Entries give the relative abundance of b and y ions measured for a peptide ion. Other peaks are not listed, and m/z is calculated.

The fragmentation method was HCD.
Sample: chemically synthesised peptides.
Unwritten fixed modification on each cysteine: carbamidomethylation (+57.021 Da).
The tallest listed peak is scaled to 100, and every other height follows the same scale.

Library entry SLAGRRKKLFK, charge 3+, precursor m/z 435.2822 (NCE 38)
147.113 / 77 (y1) | 201.123 / 50 (b2) | 272.160 / 9 (b3) |
294.181 / 29 (y2) | 321.196 / 9 (b6^2) | 385.243 / 12 (b7^2) |
407.265 / 11 (y3) | 449.291 / 100 (b8^2) | 505.833 / 29 (b9^2) |
552.362 / 52 (y9^2) | 579.367 / 50 (b10^2) | 641.384 / 12 (b6) |
769.479 / 16 (b7)

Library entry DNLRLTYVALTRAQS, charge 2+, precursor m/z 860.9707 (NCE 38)
106.050 / 4 (y1) | 230.077 / 89 (b2) | 343.161 / 21 (b3) |
488.267 / 13 (b8^2) | 499.262 / 30 (b4) | 562.294 / 13 (y5) |
630.851 / 7 (b11^2) | 675.378 / 20 (y6) | 708.902 / 21 (b12^2) |
713.394 / 10 (b6) | 746.416 / 53 (y7) | 803.457 / 100 (y14^2) |
808.449 / 17 (b14^2) | 845.484 / 40 (y8) | 876.457 / 29 (b7) |
975.526 / 34 (b8) | 1008.547 / 47 (y9) | 1046.563 / 49 (b9) |
1109.595 / 60 (y10) | 1159.647 / 21 (b10) | 1222.679 / 54 (y11) |
1260.695 / 11 (b11)

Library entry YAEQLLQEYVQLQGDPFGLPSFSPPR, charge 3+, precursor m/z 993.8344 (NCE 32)
175.119 / 4 (y1) | 235.108 / 7 (b2) | 272.172 / 3 (y2) |
364.150 / 5 (b3) | 369.224 / 31 (y3) | 394.208 / 9 (y7^2) |
456.257 / 13 (y4) | 492.209 / 6 (b4) | 601.322 / 7 (y11^2) |
603.325 / 5 (y5) | 605.293 / 10 (b5) | 690.357 / 10 (y6) |
718.377 / 10 (b6) | 787.410 / 100 (y7) | 846.436 / 6 (b7) |
900.494 / 5 (y8) | 957.515 / 26 (y9) | 975.478 / 11 (b8) |
1104.584 / 7 (y10) | 1138.542 / 9 (b9) | 1201.636 / 63 (y11) |
1237.610 / 6 (b10) | 1316.663 / 4 (y12) | 1365.668 / 3 (b11) |
1373.685 / 15 (y13) | 1478.753 / 2 (b12) | 1501.743 / 6 (y14) |
1614.828 / 3 (y15)

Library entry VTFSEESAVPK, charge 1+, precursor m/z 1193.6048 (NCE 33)
147.113 / 6 (y1) | 201.123 / 5 (b2) | 244.166 / 100 (y2) |
343.234 / 31 (y3) | 348.192 / 5 (b3) | 414.271 / 10 (y4) |
435.224 / 14 (b4) | 501.303 / 30 (y5) | 564.266 / 23 (b5) |
693.309 / 36 (b6) | 759.388 / 4 (y7) | 780.341 / 32 (b7) |
846.420 / 6 (y8) | 851.378 / 82 (b8) | 950.447 / 29 (b9)

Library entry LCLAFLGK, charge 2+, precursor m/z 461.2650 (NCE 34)
147.113 / 24 (y1) | 204.134 / 70 (y2) | 274.122 / 74 (b2) |
317.218 / 60 (y3) | 387.206 / 6 (b3) | 404.723 / 6 (y7^2) |
458.243 / 6 (b4) | 464.287 / 44 (y4) | 535.324 / 71 (y5) |
605.312 / 7 (b5) | 648.408 / 100 (y6) | 808.439 / 62 (y7)

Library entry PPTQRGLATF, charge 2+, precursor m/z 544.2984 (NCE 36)
166.086 / 16 (y1) | 195.113 / 2 (b2) | 267.134 / 14 (y2) |
296.160 / 1 (b3) | 375.716 / 2 (b7^2) | 411.235 / 5 (b8^2) |
461.759 / 4 (b9^2) | 495.772 / 12 (y9^2) | 580.320 / 1 (b5) |
637.342 / 1 (b6) | 664.378 / 2 (y6) | 750.426 / 3 (b7) |
792.436 / 7 (y7) | 821.463 / 7 (b8) | 893.484 / 28 (y8) |
922.510 / 1 (b9) | 990.537 / 100 (y9)

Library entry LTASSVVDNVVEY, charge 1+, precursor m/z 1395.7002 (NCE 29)
215.139 / 7 (b2) | 286.176 / 10 (b3) | 373.208 / 28 (b4) |
460.240 / 15 (b5) | 509.261 / 14 (y4) | 559.309 / 56 (b6) |
658.377 / 31 (b7) | 773.404 / 32 (b8) | 837.399 / 9 (y7) |
887.447 / 43 (b9) | 936.467 / 2 (y8) | 986.515 / 100 (b10) |
1085.584 / 14 (b11) | 1214.626 / 5 (b12)

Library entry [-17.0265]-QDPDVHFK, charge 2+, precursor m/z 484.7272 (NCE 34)
147.113 / 15 (y1) | 227.066 / 8 (b2) | 294.181 / 28 (y2) |
324.119 / 4 (b3) | 371.698 / 100 (y6^2) | 429.211 / 2 (y7^2) |
431.240 / 29 (y3) | 439.146 / 9 (b4) | 530.309 / 22 (y4) |
645.336 / 39 (y5) | 675.273 / 6 (b6) | 742.388 / 15 (y6)

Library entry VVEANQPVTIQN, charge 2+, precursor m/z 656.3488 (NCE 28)
133.061 / 50 (y1) | 199.144 / 30 (b2) | 261.119 / 100 (y2) |
328.187 / 15 (b3) | 374.203 / 17 (y3) | 399.224 / 11 (b4) |
475.251 / 20 (y4) | 513.267 / 14 (b5) | 574.320 / 2 (y5) |
641.325 / 79 (b6) | 671.372 / 83 (y6) | 738.378 / 9 (b7) |
799.431 / 3 (y7) | 837.446 / 21 (b8) | 938.494 / 19 (b9) |
1051.578 / 8 (b10) | 1179.637 / 3 (b11)

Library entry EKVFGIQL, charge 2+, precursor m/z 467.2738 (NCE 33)
132.102 / 100 (y1) | 258.145 / 22 (b2) | 260.160 / 26 (y2) |
357.213 / 21 (b3) | 504.282 / 10 (b4) | 561.303 / 25 (b5) |
674.387 / 35 (b6) | 802.446 / 12 (b7)

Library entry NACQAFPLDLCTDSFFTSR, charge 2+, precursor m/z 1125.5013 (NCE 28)
175.119 / 2 (y1) | 186.087 / 4 (b2) | 262.151 / 5 (y2) |
346.118 / 14 (b3) | 363.199 / 8 (y3) | 474.177 / 11 (b4) |
510.267 / 8 (y4) | 545.214 / 47 (b5) | 692.282 / 36 (b6) |
744.367 / 12 (y6) | 779.864 / 9 (y13^2) | 853.398 / 10 (y14^2) |
859.394 / 5 (y7) | 902.419 / 3 (b8) | 960.442 / 8 (y8) |
1017.446 / 2 (b9) | 1032.961 / 3 (y17^2) | 1120.473 / 16 (y9) |
1130.530 / 2 (b10) | 1233.557 / 14 (y10) | 1348.584 / 13 (y11) |
1461.668 / 3 (y12) | 1558.721 / 100 (y13) | 1705.789 / 13 (y14) |
1776.826 / 5 (y15)

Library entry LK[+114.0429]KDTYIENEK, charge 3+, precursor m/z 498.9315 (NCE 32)
147.113 / 15 (y1) | 276.155 / 11 (y2) | 300.179 / 3 (b4^2) |
316.666 / 11 (y5^2) | 350.703 / 5 (b5^2) | 356.229 / 7 (b2) |
390.198 / 31 (y3) | 398.198 / 4 (y6^2) | 432.235 / 9 (b6^2) |
484.324 / 1 (b3) | 488.777 / 3 (b7^2) | 519.241 / 96 (y4) |
553.298 / 2 (b8^2) | 570.283 / 16 (y9^2) | 599.351 / 7 (b4) |
610.320 / 1 (b9^2) | 632.325 / 100 (y5) | 691.352 / 23 (y10^2) |
700.399 / 10 (b5) | 795.388 / 21 (y6) | 863.462 / 17 (b6) |
896.436 / 6 (y7) | 976.546 / 1 (b7) | 1011.463 / 8 (y8) |
1105.589 / 1 (b8) | 1139.558 / 5 (y9)